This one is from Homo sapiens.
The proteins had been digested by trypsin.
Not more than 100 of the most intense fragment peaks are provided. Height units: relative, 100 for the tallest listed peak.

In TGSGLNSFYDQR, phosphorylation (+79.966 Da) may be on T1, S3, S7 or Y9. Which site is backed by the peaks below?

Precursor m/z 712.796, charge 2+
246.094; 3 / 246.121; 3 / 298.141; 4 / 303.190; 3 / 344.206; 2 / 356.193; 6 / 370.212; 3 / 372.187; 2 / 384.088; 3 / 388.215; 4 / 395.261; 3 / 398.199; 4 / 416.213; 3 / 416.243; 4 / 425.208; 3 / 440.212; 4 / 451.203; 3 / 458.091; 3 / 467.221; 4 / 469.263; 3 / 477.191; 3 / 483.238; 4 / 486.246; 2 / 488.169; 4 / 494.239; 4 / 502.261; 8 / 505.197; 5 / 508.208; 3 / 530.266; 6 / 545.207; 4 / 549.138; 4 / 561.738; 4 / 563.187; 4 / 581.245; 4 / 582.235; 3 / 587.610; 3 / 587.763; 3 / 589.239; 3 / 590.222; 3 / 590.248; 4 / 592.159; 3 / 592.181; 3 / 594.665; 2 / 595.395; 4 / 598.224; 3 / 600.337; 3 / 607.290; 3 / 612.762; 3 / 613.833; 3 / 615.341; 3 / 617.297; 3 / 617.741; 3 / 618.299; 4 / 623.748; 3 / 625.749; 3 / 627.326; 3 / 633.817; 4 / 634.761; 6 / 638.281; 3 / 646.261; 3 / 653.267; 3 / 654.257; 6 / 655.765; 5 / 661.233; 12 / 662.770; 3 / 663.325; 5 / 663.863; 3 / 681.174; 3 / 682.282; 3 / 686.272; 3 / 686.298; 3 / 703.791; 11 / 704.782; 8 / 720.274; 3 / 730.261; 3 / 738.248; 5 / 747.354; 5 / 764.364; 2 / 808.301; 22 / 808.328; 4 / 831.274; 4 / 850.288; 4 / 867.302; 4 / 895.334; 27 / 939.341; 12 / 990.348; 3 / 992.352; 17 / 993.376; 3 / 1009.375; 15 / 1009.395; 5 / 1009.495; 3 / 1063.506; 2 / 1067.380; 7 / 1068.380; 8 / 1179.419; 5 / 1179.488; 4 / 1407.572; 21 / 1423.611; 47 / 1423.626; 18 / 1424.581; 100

b7 at 617.297, y4 at 661.233 and y5 at 808.301 can be matched with the modification on Y9, but not with it on S7. Placement on Y9 fits y5 at 808.301, y6 at 895.334 and y7 at 1009.375; placement on S3 does not. Take y5 at 808.301, y6 at 895.334 and y7 at 1009.375: this evidence fits Y9 and not T1. Answer: Y9 (TGSGLNSFY(+79.97)DQR).

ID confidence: almost certain
Fragment assignments: SGLN internal (372.187); b5-H2O (398.199); b5 (416.213); a6 (502.261); y7²⁺ (505.197); b6 (530.266); y8²⁺ (561.738); y9-H2O²⁺ (581.245); y9²⁺ (590.248); NSFY(+79.97) internal (592.181); b7 (617.297); y11-H2O²⁺ (653.267); y4 (661.233); precursor-H2O²⁺ (703.791); b8 (764.364); y5 (808.301); y6 (895.334); b9-NH3 (990.348); y7-NH3 (992.352); y7 (1009.375); y9 (1179.488); precursor (1424.581)